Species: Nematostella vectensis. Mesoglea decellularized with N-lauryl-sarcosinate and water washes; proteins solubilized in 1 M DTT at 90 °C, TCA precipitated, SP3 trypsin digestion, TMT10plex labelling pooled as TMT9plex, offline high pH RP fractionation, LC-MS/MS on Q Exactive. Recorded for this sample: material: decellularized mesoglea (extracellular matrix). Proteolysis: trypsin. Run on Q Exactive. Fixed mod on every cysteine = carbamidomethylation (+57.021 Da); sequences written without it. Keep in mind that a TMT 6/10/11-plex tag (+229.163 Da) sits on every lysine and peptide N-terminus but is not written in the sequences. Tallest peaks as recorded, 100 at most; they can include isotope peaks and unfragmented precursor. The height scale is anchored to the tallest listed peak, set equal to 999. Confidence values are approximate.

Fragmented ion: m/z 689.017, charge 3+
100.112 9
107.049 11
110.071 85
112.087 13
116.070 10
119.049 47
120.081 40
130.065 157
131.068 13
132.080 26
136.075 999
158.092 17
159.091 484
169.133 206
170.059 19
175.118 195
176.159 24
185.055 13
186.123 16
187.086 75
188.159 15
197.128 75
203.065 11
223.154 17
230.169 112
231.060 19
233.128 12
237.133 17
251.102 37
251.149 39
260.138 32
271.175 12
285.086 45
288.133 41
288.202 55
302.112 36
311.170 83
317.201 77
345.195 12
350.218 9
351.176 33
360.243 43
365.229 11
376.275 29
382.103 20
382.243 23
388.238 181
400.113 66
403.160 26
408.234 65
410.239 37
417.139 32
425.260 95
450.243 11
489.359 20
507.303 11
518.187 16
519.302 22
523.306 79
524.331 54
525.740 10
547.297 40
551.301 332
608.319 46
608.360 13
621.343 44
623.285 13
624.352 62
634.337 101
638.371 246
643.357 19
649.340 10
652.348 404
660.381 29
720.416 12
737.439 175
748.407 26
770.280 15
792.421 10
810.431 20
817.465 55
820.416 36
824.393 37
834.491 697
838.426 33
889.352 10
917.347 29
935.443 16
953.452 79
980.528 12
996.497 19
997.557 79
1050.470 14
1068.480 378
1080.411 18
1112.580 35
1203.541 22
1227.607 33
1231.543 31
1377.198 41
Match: SAYTWDDYPVNVHLR
Reliability: 0.99
PTMs: only the fixed ones; Bonds covered: 14 of 14; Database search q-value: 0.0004; Protein match: ZP domain-containing protein (NEMVEDRAFT_v1g245219, A7SGZ6); Protein positions: 274-288
Peak labels: immonium H 110.071 | immonium R-17 112.087 | immonium Y 136.075 | y1-17 158.092 | immonium W 159.091 | PV-28 internal 169.133 | y1 175.118 | PV internal 197.128 | DD-28 internal 203.065 | HL-28 internal 223.154 | intact tag 230.169 | DD internal 231.060 | VH internal 237.133 | HL internal 251.149 | TW-28 internal 260.138 | y2-17 271.175 | TW internal 288.133 | y2 288.202 | WD internal 302.112 | PVN internal 311.170 | b1 317.201 | VHL internal 350.218 | NVH internal 351.176 | a2 360.243 | b2 388.238 | TWD internal 403.160 | y3-17 408.234 | PVNV internal 410.239 | WDD internal 417.139 | y3 425.260 | VNVH internal 450.243 | y4-17 507.303 | TWDD internal 518.187 | a3 523.306 | y4 524.331 | PVNVH internal 547.297 | b3 551.301 | y5-17 621.343 | a4 624.352 | b4-18 634.337 | y5 638.371 | b4 652.348 | PVNVHL internal 660.381 | y6-17 720.416 | y6 737.439 | a5 810.431 | y7-17 817.465 | b5-18 820.416 | y7 834.491 | b5 838.426 | b6-18 935.443 | b6 953.452 | y8-17 980.528 | y8 997.557 | b7-18 1050.470 | b7 1068.480 | y9 1112.580 | a8 1203.541 | y10 1227.607 | b8 1231.543